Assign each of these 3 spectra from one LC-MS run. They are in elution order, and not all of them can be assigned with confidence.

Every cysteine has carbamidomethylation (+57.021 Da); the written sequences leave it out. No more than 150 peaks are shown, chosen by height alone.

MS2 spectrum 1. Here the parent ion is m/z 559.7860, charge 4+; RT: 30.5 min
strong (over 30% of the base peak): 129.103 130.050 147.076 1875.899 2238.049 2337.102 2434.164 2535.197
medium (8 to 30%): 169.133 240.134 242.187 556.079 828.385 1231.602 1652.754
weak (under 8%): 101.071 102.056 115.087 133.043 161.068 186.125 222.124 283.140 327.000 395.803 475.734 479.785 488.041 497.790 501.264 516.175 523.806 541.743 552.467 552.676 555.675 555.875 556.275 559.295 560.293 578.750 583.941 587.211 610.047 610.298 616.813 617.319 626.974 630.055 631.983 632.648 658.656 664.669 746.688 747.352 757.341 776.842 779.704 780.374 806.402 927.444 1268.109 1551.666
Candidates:
1) KLPECEAVCGKPKNPANPVQ, probability 90%
What each peak is: 101.071 Q immonium; 102.056 E immonium; 130.050 y1-NH3; 133.043 C(cam) immonium; 147.076 y1; 242.187 b2; 283.140 int(NPA); 516.175 int(PECE); 587.211 int(PECEA); 610.298 b5-H2O; 631.983 b17(3+); 757.341 b6; 806.402 b14(2+); 828.385 b7; 927.444 b8; 1875.899 b17-H2O

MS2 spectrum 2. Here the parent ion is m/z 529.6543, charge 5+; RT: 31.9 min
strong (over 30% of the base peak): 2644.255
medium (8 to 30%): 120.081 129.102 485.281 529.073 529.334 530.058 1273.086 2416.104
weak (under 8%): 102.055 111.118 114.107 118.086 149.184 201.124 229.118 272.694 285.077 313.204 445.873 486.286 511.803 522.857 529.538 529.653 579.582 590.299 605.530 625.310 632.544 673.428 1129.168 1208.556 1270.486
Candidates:
1) VEKCCKADDKETCFAEEGKKLV, probability 60%
What each peak is: 102.055 E immonium; 118.086 y1; 120.081 F immonium; 201.124 a2; 229.118 b2; 272.694 y5(2+); 529.653 p(5+); 673.428 y6; 1208.556 y20(2+); 1273.086 y21(2+); 2416.104 y20

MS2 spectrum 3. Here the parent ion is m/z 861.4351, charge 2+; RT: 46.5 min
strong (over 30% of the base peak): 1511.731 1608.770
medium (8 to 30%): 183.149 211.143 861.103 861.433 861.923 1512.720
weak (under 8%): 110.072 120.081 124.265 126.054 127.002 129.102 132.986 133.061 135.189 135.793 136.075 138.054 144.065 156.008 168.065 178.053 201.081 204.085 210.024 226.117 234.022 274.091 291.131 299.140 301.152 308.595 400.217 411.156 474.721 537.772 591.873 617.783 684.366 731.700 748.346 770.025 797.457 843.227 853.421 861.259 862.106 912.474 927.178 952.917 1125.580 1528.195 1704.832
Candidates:
1) LPPCENVDLQRPNGL, probability 90%
What each peak is: 183.149 a2; 211.143 b2; 400.217 y4; 684.366 y6; 797.457 y7; 861.433 p(2+); 912.474 y8; 1125.580 y10; 1511.731 y13; 1608.770 y14

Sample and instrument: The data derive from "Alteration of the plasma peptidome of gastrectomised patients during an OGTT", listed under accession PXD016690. The origin of the sample is Homo sapiens. Conditions of this sample: material: blood plasma; extract: acetonitrile precipitation and HLB solid-phase extraction (peptides). No protease was used to prepare these peptides. Spectra were acquired on Q Exactive.